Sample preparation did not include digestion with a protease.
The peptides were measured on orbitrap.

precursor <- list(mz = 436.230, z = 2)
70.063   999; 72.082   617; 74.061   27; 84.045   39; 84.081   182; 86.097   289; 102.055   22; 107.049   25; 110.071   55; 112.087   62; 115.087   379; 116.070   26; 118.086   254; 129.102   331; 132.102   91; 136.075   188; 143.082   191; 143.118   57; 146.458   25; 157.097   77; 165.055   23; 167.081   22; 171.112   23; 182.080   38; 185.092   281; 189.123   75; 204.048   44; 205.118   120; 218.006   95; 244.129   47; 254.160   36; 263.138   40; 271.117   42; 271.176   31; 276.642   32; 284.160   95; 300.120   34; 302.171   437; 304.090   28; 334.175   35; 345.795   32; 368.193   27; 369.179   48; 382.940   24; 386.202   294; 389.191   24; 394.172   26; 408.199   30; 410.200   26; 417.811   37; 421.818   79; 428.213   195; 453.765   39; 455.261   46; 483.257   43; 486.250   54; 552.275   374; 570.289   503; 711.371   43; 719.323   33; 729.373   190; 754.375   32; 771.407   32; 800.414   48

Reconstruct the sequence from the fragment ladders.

The precursor ion at m/z 436.230 carries charge 2+, so its neutral mass is 870.445 Da.

y ladder as read from the C-terminus, with water plus a proton (19.018) as the base:
y1 118.086: +99.068 = V
y2 205.118: +87.032 = S
y3 302.171: +97.053 = P
y(n) 729.373: +427.202 = residues not identified by this step
y(n) 800.414: +71.041 = A
Last y -> MH+ (whole peptide): 71.04 = A

We read the b series from the N-terminus, starting from a proton (1.007):
b2 143.082: +142.075 = possibly A + A
b3 271.176: +128.094 = K
b4 386.202: +115.026 = D
b5 483.257: +97.055 = P
b6 570.289: +87.032 = S
b8 754.375: +184.086 = a gap (could be P + S, in either order)
MH+ minus water minus the last b ion: 99.07 = V

Peptide: AAKDPSPSV | calculated mass: 870.445 Da.

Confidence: near certain
Assigned peaks:
- imm P, 70.06
- imm V, 72.08
- imm K-NH3, 84.08
- a2, 115.09
- y1, 118.09
- b2, 143.08
- b4-NH3(2+), 185.09
- y2, 205.12
- int KD, 244.13
- b3, 271.18
- b6-H2O(2+), 276.64
- y3-H2O, 284.16
- int DPS, 300.12
- y3, 302.17
- b7(2+), 334.18
- b4-H2O, 368.19
- b4-NH3, 369.18
- b4, 386.20
- int KDPS, 428.21
- a5, 455.26
- b5, 483.26
- b6-H2O, 552.28
- b6, 570.29
- y7-H2O, 711.37
- y7, 729.37
- b8, 754.38
- y8, 800.41